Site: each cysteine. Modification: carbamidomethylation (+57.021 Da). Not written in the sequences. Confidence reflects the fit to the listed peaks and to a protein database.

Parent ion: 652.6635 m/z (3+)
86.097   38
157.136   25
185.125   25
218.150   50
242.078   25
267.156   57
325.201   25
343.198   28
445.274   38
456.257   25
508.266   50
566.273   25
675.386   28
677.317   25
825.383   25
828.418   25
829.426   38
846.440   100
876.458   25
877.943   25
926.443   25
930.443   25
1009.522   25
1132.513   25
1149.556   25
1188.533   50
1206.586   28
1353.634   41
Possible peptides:
1. AITGIFFGSDTGNTENIAK: 0.90
PTMs: none
Chemical formula: C86H134N22O30
Monoisotopic mass: 1954.9636 Da
Precursor error: +2.6 ppm
Matched intensity: 58%
Bond coverage: 6 of 18
Protein match: Flavodoxin 1 (fldA, P61951)
Organism: Escherichia coli
Order not fixed by the main ion series: A1-G4, I5-F6, F7-G8, S9-T11, G12-E15, N16-I17, A18-K19
Annotation:
mz,ion
86.10,Imm-L/I
157.14,a2
218.15,y2
343.20,b4
445.27,y4
566.27,y11-18^2
677.32,y13^2
828.42,y8-18
846.44,y8
876.46,b9-18
930.44,y9-17
1132.51,y11-17
1149.56,y11
1188.53,y12-18
1353.63,y13

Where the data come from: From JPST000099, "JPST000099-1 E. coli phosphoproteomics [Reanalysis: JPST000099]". Material from Escherichia coli was analysed. Recorded for this sample: extract: phosphopeptide enrichment. Digest: trypsin. Source instrument: TripleTOF 5600.